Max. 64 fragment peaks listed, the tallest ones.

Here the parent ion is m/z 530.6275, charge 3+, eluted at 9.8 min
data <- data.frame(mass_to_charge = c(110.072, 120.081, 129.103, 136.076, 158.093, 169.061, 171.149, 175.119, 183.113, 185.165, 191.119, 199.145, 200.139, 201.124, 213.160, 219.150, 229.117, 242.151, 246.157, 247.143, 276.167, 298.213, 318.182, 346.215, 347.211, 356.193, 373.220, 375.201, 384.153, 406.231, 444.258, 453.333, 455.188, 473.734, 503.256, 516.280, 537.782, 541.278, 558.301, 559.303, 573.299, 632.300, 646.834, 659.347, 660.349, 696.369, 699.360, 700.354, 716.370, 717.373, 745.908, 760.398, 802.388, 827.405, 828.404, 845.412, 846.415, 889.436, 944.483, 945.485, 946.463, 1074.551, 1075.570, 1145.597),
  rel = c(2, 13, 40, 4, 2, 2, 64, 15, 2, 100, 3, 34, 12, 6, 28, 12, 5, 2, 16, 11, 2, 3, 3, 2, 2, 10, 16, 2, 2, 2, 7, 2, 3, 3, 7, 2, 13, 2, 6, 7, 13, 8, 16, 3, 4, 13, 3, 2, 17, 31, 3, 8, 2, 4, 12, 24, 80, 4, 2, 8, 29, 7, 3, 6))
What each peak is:
y1 +R 175.119
y2 +A 246.157
y3 +E 375.201
y4 +Q 503.256
y5 +E 632.300
y6 +K 760.398
y7 +E 889.436
y8 +G 946.463
y8^2 473.734
y9 +K 1074.551
y9^2 537.782
y10 +A 1145.597
y10^2 573.299
y11^2 +F 646.834
y12^2 +V 696.369
y13^2 +V 745.908
b2 +VV 199.145
b3 +V 298.213
y1-17 158.093
a2 171.149
VFA internal 318.182
VVF internal 346.215
FAK internal 347.211
imm. F 120.081
Likeliest peptide: VVVFAKGEKEQEAR
Estimated confidence: 99%
Chemical formula: C70H116N20O22
Calculated mass: 1588.8573 Da
Intensity explained: 37%
Backbone bonds with an ion: 13 of 13
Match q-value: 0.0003
From protein: Large ribosomal subunit protein uL1 (rplA, A0A0K2G9K8)
Position in protein: 71-84
Stretches of unproven order: none
Probable co-eluting peptide: LVEGTNAPTR (2+, m/z 529.29): b2 213.160, y2 276.167, y3 373.220, y4 444.258, y5 558.301, y6 659.347, y7 716.370, y8 845.412, y9 944.483

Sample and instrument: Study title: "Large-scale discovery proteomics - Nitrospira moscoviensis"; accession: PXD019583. The sample material stems from Nitrospira moscoviensis. Sample conditions: strain: M-1; genome: NZ_CP011801.1; material: cells; medium: NOB mineral salts medium with nitrite; setting: membrane bioreactor, steady state; extract: membrane protein fraction (DDM solubilised). The proteins were cleaved with trypsin. Instrument of acquisition: Q Exactive.